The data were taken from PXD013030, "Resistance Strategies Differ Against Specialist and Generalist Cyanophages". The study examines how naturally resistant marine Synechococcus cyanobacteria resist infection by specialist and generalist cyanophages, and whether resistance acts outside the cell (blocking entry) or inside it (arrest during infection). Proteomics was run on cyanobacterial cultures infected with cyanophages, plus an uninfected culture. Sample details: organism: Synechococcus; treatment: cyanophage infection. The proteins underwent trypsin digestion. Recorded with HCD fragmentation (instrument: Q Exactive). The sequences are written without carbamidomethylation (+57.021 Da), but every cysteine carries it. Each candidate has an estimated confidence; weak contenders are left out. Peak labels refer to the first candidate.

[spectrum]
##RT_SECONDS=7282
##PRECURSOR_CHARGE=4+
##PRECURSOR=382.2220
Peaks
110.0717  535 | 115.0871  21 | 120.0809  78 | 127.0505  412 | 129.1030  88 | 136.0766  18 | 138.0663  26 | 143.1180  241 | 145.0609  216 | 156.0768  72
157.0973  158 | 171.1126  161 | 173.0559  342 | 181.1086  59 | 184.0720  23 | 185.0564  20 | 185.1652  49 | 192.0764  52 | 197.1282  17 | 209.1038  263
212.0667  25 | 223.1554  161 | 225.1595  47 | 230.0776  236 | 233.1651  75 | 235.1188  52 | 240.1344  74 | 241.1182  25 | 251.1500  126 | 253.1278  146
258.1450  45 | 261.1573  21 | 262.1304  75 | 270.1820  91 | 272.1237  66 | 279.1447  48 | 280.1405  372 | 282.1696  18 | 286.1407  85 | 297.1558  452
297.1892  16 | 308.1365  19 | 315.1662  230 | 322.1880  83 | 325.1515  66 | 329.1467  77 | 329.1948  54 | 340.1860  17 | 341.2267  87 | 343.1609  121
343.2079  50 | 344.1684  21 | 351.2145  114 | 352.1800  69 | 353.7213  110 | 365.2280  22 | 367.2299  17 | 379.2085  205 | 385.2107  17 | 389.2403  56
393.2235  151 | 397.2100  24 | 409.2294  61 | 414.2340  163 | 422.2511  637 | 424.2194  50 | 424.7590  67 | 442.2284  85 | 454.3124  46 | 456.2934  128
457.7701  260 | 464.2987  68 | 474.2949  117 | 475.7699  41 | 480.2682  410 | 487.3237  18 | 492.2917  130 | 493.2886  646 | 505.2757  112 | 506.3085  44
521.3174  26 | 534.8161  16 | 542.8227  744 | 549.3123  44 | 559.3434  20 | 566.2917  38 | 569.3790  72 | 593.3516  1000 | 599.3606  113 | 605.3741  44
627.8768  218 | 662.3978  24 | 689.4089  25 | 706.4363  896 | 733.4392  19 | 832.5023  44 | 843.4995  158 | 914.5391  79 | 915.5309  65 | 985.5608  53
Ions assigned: 156.0768 [y1 +H], 253.1278 [y2 +P], 409.2294 [y3 +R], 480.2682 [y4 +A], 593.3516 [y5 +I], 706.4363 [y6 +I], 353.7213 [y6^2+], 843.4995 [y7 +H], 422.2511 [y7^2+], 914.5391 [y8 +A], 457.7701 [y8^2+], 985.5608 [y9 +A], 493.2886 [y9^2+], 329.1948 [y9^3+], 542.8227 [y10^2+ +V], 599.3606 [y11^2+ +L], 627.8768 [y12^2+ +G], 157.0973 [b2 +VG], 272.1237 [b3 +D], 329.1467 [b4 +G], 442.2284 [b5 +L], 138.0663 [y1-18], 235.1188 [y2-18], 689.4089 [y6-17], 424.2194 [b5-18], 129.1030 [a2], 414.2340 [a5], 143.1180 [internal GL-28], 145.0609 [internal GD-28], 171.1126 [internal GL], 173.0559 [internal GD], 181.1086 [internal AH-28], 209.1038 [internal AH], 223.1554 [internal HI-28], 230.0776 [internal GDG], 251.1500 [internal HI], 270.1820 [internal GLV], 280.1405 [internal AAH], 286.1407 [internal DGL], 322.1880 [internal AHI], 343.1609 [internal GDGL], 379.2085 [internal VAAH], 385.2107 [internal DGLV], 393.2235 [internal AAHI], 454.3124 [internal IIAR], 110.0717 [immonium H]
Suggested sequence: VGDGLVAAHIIARPH (confident, 99%)
PTMs: none | Molecular formula: C68H112N22O18 | Calculated mass: 1524.8525 Da | Share of listed intensity explained: 74% | Cleavages seen: 13 of 14 | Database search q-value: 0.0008 | Observed mass: 1524.859 Da | Order taken from the database: V1-G2